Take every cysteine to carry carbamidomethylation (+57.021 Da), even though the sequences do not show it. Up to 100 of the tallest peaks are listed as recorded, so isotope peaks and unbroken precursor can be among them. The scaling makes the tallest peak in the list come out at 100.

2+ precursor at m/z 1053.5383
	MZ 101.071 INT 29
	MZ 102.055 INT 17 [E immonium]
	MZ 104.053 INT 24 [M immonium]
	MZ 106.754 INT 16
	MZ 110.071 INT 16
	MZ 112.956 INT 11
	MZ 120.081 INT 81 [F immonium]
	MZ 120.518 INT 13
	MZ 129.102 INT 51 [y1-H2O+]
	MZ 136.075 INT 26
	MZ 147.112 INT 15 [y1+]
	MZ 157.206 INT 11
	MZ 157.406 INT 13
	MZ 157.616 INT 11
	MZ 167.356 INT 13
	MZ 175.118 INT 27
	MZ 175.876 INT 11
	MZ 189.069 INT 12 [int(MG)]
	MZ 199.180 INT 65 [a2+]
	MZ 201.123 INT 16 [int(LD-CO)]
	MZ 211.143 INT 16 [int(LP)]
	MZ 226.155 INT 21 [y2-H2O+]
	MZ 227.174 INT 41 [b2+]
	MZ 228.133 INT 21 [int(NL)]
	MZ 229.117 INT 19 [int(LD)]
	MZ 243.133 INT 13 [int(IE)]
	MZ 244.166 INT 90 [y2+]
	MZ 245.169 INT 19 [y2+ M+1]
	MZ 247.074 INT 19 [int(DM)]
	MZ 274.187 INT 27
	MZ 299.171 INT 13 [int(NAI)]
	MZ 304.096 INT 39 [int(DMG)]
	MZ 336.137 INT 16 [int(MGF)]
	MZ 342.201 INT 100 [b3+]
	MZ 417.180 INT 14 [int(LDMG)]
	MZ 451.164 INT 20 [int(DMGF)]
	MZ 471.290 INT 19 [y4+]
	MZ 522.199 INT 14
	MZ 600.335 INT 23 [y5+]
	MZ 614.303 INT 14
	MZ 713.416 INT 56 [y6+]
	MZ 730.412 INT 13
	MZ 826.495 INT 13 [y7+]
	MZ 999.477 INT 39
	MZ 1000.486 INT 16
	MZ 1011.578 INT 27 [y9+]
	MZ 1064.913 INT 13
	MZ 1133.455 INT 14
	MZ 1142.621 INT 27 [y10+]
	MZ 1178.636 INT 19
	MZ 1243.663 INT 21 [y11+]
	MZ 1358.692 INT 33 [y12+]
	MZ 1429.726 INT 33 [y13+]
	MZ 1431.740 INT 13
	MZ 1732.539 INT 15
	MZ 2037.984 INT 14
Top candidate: ILDMGFADTMNAIIENLPK, confident
Chemical formula: C93H152N22O29S2 | Calculated mass: 2105.0537 Da | Mass error: +4.0 ppm | Share of listed intensity explained: 71% | Bond coverage: 13 of 18 | Protein: Probable ATP-dependent RNA helicase DDX10 (Ddx10, Q80Y44) | Residues: 227-245 | Neutral mass: 2105.062 Da

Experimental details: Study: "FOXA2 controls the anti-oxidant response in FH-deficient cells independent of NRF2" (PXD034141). Origin (species): Mus musculus. Recorded for this sample: strain: Fh1-/- clone 1 cell line; material: cells; genotype: Fh1 knockout; time: 48 hours culture; extract: RIME immunoprecipitation, on-bead tryptic digest. Proteolytic enzyme: trypsin. Fragmentation was carried out by HCD, with Q Exactive HF as the instrument.